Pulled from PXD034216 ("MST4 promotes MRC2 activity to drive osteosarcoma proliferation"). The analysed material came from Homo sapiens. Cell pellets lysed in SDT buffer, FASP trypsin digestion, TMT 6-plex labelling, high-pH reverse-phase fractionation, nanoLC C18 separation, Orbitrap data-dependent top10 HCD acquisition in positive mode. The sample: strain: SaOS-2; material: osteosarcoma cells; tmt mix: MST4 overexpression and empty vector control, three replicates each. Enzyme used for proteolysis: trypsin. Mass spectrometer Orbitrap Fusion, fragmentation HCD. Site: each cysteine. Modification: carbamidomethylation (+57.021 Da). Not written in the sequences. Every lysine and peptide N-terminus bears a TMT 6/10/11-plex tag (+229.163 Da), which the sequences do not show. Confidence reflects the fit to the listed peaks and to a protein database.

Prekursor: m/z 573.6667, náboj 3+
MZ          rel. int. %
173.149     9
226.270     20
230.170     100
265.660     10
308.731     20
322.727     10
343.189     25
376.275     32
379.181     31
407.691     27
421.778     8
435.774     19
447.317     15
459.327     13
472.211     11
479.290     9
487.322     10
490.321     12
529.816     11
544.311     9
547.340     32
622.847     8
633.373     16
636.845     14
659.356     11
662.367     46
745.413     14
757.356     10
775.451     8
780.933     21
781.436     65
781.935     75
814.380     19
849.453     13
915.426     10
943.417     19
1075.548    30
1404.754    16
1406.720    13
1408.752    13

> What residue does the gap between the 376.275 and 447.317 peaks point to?
The spacing comes out at 71.042. That corresponds to alanine (A), residue mass 71.037.

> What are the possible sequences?
* GKPESEGEAK 0.99

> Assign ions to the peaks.
| m/z | ion |
|---|---|
| 376.275 | y(1) |
| 447.317 | y(2) |
| 633.373 | y(4) |
| 849.453 | y(6) |
| 1075.548 | y(8) |
| 322.727 | b(2)++ |
| 435.774 | b(4)++ |
| 479.290 | b(5)++ |
| 636.845 | b(8)++ |
| 230.170 | whole tag |

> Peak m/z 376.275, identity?
The peak at m/z 376.275 is assigned to y(1), which represents the last residue (K), charge 1+.

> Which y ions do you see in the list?
y1, y2, y4, y6 and y8.